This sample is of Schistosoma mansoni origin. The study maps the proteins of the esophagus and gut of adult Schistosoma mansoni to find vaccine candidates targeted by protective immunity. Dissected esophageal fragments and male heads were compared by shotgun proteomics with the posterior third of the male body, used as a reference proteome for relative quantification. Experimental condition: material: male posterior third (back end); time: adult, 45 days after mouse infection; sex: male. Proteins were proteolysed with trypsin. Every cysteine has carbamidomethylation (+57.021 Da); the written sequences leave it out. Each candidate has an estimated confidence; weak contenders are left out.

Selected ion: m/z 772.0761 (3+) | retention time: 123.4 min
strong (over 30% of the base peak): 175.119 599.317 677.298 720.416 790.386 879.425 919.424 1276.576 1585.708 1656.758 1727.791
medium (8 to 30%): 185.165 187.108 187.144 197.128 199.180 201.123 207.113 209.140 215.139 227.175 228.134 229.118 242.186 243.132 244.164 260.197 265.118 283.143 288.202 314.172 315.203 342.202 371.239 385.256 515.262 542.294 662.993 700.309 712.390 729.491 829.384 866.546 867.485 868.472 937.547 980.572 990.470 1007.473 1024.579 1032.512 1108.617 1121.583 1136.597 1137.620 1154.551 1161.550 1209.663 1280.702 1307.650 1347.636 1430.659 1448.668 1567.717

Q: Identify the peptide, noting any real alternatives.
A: RYNENLELEDATHAAILTLK
Reliability: 99%

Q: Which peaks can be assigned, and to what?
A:
m/z 242.186: y2-H2O+
m/z 260.197: y2+
m/z 677.298: b5+
m/z 729.491: y7+
m/z 790.386: b6+
m/z 866.546: y8+
m/z 867.485: y16-H2O++
m/z 919.424: b7+
m/z 1032.512: b8+
m/z 1161.550: b9+
m/z 1276.576: b10+
m/z 1347.636: b11+
m/z 1430.659: b12-H2O+
m/z 1448.668: b12+
m/z 1567.717: b13-H2O+
m/z 1585.708: b13+
m/z 1656.758: b14+
m/z 1727.791: b15+

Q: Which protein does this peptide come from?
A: Proteasome subunit alpha type (A0A3Q0KH81), residues 178 to 197.